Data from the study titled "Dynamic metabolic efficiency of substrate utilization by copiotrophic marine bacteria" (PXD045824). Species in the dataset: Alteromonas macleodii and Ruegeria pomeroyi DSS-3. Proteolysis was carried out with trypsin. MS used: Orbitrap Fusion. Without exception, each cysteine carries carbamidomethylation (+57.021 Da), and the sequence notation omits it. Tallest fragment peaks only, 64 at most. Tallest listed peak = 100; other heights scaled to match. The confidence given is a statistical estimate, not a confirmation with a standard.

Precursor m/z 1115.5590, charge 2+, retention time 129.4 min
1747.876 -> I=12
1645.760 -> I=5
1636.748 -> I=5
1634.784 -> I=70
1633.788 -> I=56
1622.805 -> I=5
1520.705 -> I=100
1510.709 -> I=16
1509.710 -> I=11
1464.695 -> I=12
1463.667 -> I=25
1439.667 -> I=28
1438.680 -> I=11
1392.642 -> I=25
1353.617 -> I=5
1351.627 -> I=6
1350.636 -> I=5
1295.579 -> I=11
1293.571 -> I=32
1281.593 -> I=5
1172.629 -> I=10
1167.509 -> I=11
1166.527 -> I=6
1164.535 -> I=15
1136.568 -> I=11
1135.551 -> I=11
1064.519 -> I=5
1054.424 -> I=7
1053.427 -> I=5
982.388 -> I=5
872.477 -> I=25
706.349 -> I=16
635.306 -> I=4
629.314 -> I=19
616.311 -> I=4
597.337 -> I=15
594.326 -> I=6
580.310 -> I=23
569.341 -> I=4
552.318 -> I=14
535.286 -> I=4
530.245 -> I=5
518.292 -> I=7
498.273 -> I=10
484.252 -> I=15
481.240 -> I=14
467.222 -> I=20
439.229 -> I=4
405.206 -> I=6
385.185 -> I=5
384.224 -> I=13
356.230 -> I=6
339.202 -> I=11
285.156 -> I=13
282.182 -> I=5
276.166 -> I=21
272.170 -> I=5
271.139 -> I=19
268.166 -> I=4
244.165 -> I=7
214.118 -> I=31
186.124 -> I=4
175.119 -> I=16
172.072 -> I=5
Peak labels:
y1: 175.119
y2: 276.166
y3: 405.206
y4: 518.292
y10: 1164.535
y11: 1293.571
y12: 1392.642
y13: 1463.667
y14: 1520.705
y15: 1633.788
b2: 214.118
b5: 484.252
b6: 597.337
b5-NH3: 467.222
b6-NH3: 580.310
a2: 186.124
a6: 569.341
internal-GN: 172.072
internal-NVG: 271.139
internal-GNI: 285.156
internal-VGNI: 384.224
internal-NVGN: 385.185
y15 M+1: 1634.784
Likeliest peptide: VNVGNIIGAVEN(-17.03)MPGTYLETR
Match confidence: 0.65
Lower-ranked matches: something unlisted, 0.35